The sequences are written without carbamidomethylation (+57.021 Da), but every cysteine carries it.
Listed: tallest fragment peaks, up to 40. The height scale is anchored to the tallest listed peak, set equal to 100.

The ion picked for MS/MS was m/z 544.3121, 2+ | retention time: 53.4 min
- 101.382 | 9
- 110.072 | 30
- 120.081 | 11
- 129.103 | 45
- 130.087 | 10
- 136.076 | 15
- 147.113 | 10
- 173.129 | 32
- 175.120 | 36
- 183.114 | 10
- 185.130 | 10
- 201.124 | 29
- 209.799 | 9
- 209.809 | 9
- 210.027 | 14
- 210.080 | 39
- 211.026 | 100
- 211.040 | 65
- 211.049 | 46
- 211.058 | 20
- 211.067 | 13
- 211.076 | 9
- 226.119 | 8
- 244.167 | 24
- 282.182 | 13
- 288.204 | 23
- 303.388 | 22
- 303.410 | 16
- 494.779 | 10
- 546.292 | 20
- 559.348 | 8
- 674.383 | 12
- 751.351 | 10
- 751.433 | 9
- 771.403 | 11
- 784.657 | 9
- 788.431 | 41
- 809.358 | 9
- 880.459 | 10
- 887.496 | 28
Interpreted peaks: y1 +R = 175.120 | y2 +L = 288.204 | y4 +EE = 546.292 | y5 +K = 674.383 | y6 +N = 788.431 | y7 +V = 887.496 | y8²⁺ +T = 494.779 | b2 +VT = 201.124 | y6-NH3 = 771.403 | b2-H2O = 183.114 | b3-H2O = 282.182 | a2 = 173.129
Possible identities: {"VTVNKEELR": "99%"}
Modified residues: none | Elemental formula: C46H82N14O16 | Monoisotopic mass: 1086.6033 Da | Precursor error: +5.8 ppm | Intensity explained: 31% | Bond coverage: 7 of 8 | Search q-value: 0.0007 | Neutral mass: 1086.610 Da

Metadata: Sampled organism(s): Drosophila melanogaster. Protease for the digest: trypsin. Fragmentation: HCD.